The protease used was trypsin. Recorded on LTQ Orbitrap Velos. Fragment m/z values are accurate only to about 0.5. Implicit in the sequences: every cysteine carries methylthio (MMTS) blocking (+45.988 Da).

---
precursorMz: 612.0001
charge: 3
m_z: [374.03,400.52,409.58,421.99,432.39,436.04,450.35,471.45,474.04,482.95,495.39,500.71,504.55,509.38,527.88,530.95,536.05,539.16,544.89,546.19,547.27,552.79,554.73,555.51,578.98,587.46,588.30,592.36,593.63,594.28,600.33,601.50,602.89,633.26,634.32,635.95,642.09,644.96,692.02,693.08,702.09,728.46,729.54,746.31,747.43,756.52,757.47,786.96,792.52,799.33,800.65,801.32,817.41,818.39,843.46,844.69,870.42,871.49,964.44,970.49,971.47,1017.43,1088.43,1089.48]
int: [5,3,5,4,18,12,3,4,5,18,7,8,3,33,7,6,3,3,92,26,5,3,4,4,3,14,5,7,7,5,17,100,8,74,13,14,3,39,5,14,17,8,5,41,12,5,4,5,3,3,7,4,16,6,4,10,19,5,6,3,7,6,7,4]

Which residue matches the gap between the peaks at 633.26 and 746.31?
The gap comes to 113.05. The residue that fits is leucine or isoleucine (L/I), residue mass 113.08.

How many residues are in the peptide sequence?
Residue count: 16.

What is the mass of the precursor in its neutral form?
Taking the proton mass 1.00728 off the m/z and then multiplying by 3 gives 1832.978 Da.

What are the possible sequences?
FNERPIIFALSNPTSK [very strong, 99%]

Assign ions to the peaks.
  436.04 b7²⁺
  482.95 y9²⁺
  509.38 b8²⁺
  544.89 b9²⁺
  546.19 y5
  601.50 b10²⁺
  633.26 y6
  634.32 y6 M+1
  635.95 b11-H2O²⁺ or y12-NH3²⁺
  644.96 b11²⁺
  693.08 b12-H2O²⁺
  702.09 b12²⁺
  746.31 y7
  747.43 y7 M+1
  786.96 y14²⁺
  817.41 y8
  818.39 y8 M+1
  844.69 b15²⁺
  870.42 b7
  871.49 b7 M+1
  964.44 y9
  1017.43 b8

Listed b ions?
b7, b8, b9, b10, b11, b12 and b15.

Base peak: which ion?
At m/z 601.50: b10²⁺, corresponding to the first 10 residues (FNERPIIFAL), charge 2+.